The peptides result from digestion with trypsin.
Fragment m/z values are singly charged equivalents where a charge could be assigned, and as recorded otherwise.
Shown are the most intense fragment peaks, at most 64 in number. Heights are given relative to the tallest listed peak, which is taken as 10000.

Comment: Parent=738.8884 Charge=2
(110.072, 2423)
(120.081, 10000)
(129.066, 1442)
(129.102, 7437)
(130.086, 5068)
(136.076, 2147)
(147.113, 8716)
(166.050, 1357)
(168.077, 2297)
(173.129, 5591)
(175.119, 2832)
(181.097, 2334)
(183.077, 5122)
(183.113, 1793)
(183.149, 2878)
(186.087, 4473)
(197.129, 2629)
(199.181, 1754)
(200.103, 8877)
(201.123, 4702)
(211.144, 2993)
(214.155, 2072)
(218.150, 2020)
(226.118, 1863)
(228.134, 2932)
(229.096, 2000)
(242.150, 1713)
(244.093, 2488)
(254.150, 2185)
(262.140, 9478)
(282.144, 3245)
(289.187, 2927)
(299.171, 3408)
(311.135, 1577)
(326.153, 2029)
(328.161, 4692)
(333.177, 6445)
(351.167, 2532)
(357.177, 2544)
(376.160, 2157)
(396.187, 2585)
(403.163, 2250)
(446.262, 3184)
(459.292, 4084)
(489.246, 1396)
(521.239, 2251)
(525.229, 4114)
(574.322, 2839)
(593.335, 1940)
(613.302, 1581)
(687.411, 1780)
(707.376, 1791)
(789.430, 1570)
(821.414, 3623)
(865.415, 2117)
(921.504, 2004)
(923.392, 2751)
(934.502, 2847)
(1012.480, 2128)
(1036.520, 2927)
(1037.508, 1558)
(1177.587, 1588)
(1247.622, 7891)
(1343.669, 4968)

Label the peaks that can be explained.
147.113 [y(1) +K], 218.150 [y(2) +A], 289.187 [y(3) +A], 459.292 [y(5) +GL], 574.322 [y(6) +D], 687.411 [y(7) +I], 921.504 [y(9) +SF], 200.103 [b(2) +AQ], 328.161 [b(3) +Q], 129.102 [y(1)-H2O], 130.086 [y(1)-NH3], 201.123 [y(2)-NH3], 183.077 [b(2)-NH3], 311.135 [b(3)-NH3], 242.150 [internal GLA], 357.177 [internal QID], 120.081 [imm F]

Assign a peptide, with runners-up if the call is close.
{"AQQIDSFIDGLAAK": "confident, 99%"}

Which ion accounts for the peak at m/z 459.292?
m/z 459.292, ion y(5), the last 5 residues (GLAAK), charge 1+.